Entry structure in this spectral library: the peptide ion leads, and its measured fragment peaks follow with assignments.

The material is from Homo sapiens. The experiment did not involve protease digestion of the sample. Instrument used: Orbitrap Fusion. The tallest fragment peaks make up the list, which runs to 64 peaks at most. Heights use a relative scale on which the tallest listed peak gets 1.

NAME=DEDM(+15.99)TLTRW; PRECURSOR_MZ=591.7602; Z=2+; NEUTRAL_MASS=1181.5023
MZ	Relative	ion
102.05	0.039	Imm-E
120.08	0.032
136.08	0.056
159.09	0.046	Imm-W
171.08	0.037
173.45	0.033
181.06	0.185
182.05	0.097
188.07	0.121
199.07	0.148
205.10	0.048	y1
217.08	0.507	a2
227.07	0.038	b2-H2O
241.13	0.058
245.08	0.254	b2
245.19	0.026
258.16	0.037	int. TR
263.07	0.106	int. DM(+15.99)
276.17	0.070
310.10	0.034
324.08	0.036
325.07	0.033
329.69	0.067	y5-H2O(2+)
342.09	0.048	b3-H2O
344.17	0.068	y2-NH3
346.11	0.041	int. DM(+15.99)T-H2O
360.10	0.244	b3
361.20	0.206	y2
364.12	0.033	int. DM(+15.99)T
374.10	0.052
389.25	0.064
428.72	0.043
437.72	0.051
445.22	0.048	y3-NH3
462.25	0.605	y3
471.12	0.030
472.29	0.055	int. TLTR
490.30	0.109
550.76	0.035
573.34	0.031
575.33	0.644	y4
601.31	0.052
632.35	0.043
658.37	0.252	y5-H2O
659.36	0.036
670.35	0.038
676.28	0.034
676.38	1.000	y5
688.36	0.071
732.39	0.055
734.35	0.050
741.40	0.060
759.41	0.450	y6-CH4SO
823.41	0.220	y6
839.35	0.084
846.42	0.089
856.43	0.122
874.44	0.854	y7-CH4SO
910.42	0.056
914.42	0.055	b8-CH4SO
920.43	0.039	y7-H2O
938.44	0.338	y7
1013.47	0.122
1077.47	0.098
How sure: firm, 99%

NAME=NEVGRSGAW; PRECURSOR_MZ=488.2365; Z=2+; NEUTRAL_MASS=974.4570
MZ	Relative	ion
102.05	0.075	Imm-E
120.08	0.019
129.10	0.065
157.06	0.038
159.09	0.083	Imm-W
171.08	0.043
173.44	0.019
181.06	0.046
185.06	0.039
188.07	0.256
197.10	0.024
198.09	0.018
199.07	0.090
205.10	0.110	y1
216.10	0.217	a2
226.08	0.085	b2-H2O
227.07	0.013	b2-NH3
244.09	0.137	b2
249.12	0.024
263.10	0.022
276.13	0.022	y2
277.12	0.024
281.11	0.027
291.10	0.022
309.11	0.020
313.20	0.019	int. VGR
343.16	0.031	b3
412.19	0.031
429.22	0.016
447.23	0.064
472.29	0.024
500.29	0.028
528.29	0.052	a5
546.30	0.108
556.29	0.015	b5
559.26	0.020	y5-NH3
568.28	0.016
569.34	0.051
576.29	0.035	y5
599.39	0.018
611.33	0.033
615.30	0.014	y6-H2O
633.31	0.833	y6
639.32	0.039
656.37	0.040
667.32	0.024
672.34	0.015	a7
683.31	0.016	b7-NH3
684.34	0.029
695.31	0.027
700.34	0.027	b7
709.32	0.026
712.34	0.054
714.37	0.028	y7-H2O
726.35	0.044
732.38	1.000	y7
737.32	0.032
743.38	0.153	a8
754.35	0.030	b8-NH3
771.38	0.074	b8
819.40	0.087
843.41	0.035	y8-H2O
861.42	0.079	y8
871.41	0.218
How sure: firm, 99%

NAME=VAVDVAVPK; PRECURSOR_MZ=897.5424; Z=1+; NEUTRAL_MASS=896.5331
MZ	Relative	ion
143.12	0.059	a2
146.53	0.045
146.54	0.081
146.55	0.140
146.56	0.104
146.57	0.078
146.58	0.033
147.02	0.034
148.60	0.034
155.44	0.032
160.85	0.032
171.11	0.067	b2
173.44	0.240
225.16	0.057
226.16	0.034	y2-H2O
238.47	0.039
244.17	0.213	y2
270.18	0.133	b3
286.14	0.264	int. AVD
296.20	0.047
314.17	0.069	int. VDV
315.41	0.063
315.43	0.046
321.85	0.041
341.22	0.192
343.24	0.112	y3
357.18	0.058
385.21	0.668	b4
419.87	0.054
419.91	0.055
419.95	0.093
438.24	0.116
442.80	0.053
456.25	1.000
484.28	0.303	b5
513.34	0.058	y5
527.32	0.085	a6
555.31	0.445	b6
876.09	0.072
876.19	0.093
How sure: firm, 99%